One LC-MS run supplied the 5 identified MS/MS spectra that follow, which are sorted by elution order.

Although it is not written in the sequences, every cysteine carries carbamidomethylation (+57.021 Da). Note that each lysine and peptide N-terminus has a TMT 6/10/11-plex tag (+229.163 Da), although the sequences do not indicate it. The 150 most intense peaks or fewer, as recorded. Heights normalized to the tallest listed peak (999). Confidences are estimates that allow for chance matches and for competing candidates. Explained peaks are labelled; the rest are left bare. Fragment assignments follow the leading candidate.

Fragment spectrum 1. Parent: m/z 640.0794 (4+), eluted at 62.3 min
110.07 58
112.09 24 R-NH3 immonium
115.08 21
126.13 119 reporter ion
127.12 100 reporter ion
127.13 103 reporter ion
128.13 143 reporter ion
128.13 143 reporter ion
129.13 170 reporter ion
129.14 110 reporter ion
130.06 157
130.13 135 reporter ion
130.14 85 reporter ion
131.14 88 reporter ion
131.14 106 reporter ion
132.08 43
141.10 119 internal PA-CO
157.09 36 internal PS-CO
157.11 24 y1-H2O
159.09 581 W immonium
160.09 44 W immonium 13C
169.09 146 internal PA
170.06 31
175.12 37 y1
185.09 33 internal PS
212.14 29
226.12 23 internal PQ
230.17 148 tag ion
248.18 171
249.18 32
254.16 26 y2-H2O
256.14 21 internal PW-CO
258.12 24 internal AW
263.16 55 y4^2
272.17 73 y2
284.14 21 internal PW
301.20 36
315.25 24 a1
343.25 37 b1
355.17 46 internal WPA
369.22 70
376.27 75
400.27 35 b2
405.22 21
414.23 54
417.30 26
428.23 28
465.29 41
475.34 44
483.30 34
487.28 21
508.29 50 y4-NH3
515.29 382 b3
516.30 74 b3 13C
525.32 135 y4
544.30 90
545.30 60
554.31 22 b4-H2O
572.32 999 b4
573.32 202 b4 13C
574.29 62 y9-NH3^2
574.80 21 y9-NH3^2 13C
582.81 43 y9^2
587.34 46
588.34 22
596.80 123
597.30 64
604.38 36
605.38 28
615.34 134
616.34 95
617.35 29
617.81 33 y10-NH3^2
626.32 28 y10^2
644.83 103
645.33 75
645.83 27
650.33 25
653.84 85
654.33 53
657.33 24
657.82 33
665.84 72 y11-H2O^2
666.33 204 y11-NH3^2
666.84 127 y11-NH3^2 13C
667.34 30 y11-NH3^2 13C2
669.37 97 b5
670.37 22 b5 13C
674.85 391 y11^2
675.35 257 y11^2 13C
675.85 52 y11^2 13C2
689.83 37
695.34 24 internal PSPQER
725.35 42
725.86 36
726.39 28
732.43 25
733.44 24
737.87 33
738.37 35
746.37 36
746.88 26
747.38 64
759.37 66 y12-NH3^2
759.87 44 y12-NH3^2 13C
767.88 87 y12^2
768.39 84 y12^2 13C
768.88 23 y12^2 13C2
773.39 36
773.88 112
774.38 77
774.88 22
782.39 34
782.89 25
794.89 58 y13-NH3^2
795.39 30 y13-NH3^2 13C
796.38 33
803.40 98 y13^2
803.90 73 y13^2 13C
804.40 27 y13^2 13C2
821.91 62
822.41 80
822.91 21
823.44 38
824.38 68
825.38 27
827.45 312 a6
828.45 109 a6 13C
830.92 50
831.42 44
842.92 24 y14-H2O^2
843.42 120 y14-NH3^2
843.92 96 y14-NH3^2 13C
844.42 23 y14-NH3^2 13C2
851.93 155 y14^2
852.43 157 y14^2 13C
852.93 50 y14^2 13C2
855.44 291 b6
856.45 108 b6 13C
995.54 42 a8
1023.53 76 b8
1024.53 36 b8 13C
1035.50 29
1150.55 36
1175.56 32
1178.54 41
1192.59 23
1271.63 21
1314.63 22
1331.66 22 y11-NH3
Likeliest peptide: LGDGPWPAWPSPQEREPRPR [99%]
Molecular formula: C113[13C]4H174N33[15N]O31 | Precursor mass error: -11.9 ppm | Explained intensity: 71% | Bond coverage: 14 of 19 | Neutral mass: 2556.288 Da | Order not shown by the fragments: P12-E16, P17-R18

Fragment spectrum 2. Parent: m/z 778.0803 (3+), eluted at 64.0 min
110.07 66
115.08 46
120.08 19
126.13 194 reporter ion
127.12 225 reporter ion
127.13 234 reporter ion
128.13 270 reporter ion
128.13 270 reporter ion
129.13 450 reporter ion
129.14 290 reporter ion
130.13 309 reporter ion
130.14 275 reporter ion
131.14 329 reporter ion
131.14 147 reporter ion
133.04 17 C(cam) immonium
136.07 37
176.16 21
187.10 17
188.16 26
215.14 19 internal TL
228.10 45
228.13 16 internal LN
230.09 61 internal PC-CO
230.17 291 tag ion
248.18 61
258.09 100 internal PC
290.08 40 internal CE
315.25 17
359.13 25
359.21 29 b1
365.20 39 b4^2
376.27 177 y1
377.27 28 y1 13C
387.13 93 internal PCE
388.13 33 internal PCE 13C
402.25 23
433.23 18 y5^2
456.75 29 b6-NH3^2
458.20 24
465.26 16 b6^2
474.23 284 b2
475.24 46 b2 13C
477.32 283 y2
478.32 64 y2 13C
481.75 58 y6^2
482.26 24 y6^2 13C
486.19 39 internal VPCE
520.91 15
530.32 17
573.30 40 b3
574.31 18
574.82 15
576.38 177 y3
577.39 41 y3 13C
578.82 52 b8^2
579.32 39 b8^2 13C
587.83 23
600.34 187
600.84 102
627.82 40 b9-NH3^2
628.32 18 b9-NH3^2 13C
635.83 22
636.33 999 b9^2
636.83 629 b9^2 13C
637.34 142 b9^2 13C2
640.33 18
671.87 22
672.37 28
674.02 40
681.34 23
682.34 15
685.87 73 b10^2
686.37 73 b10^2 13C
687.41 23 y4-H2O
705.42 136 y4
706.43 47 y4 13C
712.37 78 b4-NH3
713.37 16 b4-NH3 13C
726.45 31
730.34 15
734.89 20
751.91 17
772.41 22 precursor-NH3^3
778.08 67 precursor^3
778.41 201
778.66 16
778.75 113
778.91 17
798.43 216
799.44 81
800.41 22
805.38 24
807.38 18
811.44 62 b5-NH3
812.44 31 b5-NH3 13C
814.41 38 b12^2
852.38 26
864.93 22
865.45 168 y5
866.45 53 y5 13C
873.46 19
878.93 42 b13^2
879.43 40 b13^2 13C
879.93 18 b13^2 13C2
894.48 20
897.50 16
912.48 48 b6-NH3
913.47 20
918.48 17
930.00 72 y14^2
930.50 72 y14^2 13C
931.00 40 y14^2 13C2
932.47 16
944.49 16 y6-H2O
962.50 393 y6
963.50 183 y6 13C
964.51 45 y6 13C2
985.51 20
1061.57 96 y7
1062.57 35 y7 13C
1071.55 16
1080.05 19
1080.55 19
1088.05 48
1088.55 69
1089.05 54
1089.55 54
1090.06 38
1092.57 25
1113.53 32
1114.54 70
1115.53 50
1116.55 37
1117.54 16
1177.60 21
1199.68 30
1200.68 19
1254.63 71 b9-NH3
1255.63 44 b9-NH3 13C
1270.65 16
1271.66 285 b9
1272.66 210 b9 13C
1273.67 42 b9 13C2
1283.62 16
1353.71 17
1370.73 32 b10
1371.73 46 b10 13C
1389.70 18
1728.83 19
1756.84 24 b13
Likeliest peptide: EDVRVTLNDVPCEVTK [99%]
Molecular formula: C94[13C]8H172N24[15N]2O33S | Precursor mass error: -13.7 ppm | Explained intensity: 79% | Bond coverage: 13 of 15 | Neutral mass: 2331.219 Da | Order not shown by the fragments: V5-T6, L7-N8

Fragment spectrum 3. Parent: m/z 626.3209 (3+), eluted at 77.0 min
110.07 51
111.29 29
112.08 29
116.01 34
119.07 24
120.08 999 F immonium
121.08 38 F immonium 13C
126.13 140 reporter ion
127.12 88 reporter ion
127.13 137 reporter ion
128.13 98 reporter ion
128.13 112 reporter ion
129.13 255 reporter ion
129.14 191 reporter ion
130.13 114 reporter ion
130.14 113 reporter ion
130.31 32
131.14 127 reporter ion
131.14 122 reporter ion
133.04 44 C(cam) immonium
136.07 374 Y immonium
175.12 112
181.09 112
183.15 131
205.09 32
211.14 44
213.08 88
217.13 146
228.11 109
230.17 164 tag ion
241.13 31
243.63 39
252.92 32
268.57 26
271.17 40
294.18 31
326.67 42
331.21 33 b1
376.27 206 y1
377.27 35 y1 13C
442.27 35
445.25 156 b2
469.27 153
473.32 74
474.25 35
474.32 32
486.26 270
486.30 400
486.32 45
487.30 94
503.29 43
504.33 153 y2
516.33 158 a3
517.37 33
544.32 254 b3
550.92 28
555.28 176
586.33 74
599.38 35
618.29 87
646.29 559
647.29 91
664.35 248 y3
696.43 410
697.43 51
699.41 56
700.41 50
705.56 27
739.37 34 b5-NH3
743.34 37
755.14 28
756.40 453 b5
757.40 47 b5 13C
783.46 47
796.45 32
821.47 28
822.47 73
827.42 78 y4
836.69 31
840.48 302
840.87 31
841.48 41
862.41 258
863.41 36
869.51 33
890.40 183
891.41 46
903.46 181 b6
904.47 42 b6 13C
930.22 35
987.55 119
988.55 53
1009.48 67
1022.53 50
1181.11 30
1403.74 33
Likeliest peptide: TNVPDFFYCQK [99%]
Molecular formula: C81[13C]8H131N17[15N]2O23S | Precursor mass error: -9.9 ppm | Explained intensity: 48% | Bond coverage: 9 of 10 | Neutral mass: 1875.941 Da | Order not shown by the fragments: P4-D5

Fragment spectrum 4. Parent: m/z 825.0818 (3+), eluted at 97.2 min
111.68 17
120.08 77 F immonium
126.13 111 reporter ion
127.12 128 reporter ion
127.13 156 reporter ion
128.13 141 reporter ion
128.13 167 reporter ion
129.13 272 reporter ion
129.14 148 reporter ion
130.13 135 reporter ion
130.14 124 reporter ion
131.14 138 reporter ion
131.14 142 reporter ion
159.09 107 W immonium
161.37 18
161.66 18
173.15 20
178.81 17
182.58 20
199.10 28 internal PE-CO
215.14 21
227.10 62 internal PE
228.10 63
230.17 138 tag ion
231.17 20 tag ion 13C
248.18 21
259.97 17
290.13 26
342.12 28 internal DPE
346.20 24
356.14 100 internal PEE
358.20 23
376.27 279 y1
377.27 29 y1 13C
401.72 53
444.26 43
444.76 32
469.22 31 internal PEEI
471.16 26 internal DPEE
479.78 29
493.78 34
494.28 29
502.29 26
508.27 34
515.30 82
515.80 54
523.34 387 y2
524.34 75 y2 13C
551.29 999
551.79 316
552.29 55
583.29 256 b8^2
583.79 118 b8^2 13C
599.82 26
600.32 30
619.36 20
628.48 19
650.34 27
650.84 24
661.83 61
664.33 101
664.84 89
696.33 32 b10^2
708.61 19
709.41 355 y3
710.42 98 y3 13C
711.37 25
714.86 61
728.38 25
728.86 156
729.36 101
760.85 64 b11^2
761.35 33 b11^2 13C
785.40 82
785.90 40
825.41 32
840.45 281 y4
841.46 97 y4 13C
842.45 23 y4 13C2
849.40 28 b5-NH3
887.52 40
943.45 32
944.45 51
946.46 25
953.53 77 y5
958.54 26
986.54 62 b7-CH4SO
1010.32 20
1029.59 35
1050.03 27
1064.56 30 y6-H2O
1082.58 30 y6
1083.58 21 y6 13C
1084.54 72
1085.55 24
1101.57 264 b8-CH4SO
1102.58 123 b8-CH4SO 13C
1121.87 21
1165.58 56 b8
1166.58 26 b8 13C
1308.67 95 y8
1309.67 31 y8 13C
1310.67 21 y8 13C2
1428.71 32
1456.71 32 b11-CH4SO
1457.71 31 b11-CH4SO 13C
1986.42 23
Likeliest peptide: M[Oxidation]REFGIADPEEIMWFK [90%]
Molecular formula: C108[13C]8H175N23[15N]2O30S2 | Precursor mass error: -14.2 ppm | Explained intensity: 61% | Bond coverage: 7 of 15 | Neutral mass: 2472.224 Da | Order not shown by the fragments: M1-D8, P9-E10

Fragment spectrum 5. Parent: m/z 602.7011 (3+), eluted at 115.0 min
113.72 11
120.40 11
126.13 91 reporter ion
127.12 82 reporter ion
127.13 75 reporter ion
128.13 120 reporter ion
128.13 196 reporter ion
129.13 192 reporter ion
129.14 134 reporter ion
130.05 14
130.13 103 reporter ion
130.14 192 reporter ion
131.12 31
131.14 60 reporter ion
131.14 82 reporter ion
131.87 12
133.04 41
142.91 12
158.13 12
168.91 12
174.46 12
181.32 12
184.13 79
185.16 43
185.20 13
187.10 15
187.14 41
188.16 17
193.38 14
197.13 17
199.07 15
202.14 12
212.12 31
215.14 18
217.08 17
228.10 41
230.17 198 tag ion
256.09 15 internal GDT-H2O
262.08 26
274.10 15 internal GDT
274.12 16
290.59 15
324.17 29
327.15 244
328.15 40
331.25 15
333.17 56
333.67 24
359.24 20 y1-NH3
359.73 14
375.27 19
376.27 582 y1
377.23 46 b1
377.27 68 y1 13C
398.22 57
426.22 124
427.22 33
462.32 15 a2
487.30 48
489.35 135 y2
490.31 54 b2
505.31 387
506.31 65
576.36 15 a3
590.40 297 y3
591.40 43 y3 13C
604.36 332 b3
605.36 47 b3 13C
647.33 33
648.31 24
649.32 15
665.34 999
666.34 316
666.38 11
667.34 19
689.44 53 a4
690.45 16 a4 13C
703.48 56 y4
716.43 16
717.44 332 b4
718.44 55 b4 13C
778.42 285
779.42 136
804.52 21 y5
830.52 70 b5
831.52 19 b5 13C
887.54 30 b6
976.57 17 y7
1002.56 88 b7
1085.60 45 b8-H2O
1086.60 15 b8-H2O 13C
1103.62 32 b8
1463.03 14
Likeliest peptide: FLNLLGDTITLK [99%]
Molecular formula: C79[13C]8H146N16[15N]2O22 | Precursor mass error: -14.0 ppm | Explained intensity: 53% | Bond coverage: 11 of 11 | Neutral mass: 1805.081 Da | Order not shown by the fragments: none

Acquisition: Origin (species): Mus musculus. Experimental condition: run type: fraction series; material: striatum; mixed conditions: vehicle + L-dopa and sitagliptin + L-dopa; fraction: fraction 11. The proteins had been digested by trypsin. Instrument = Orbitrap Exploris 240; fragmentation = HCD.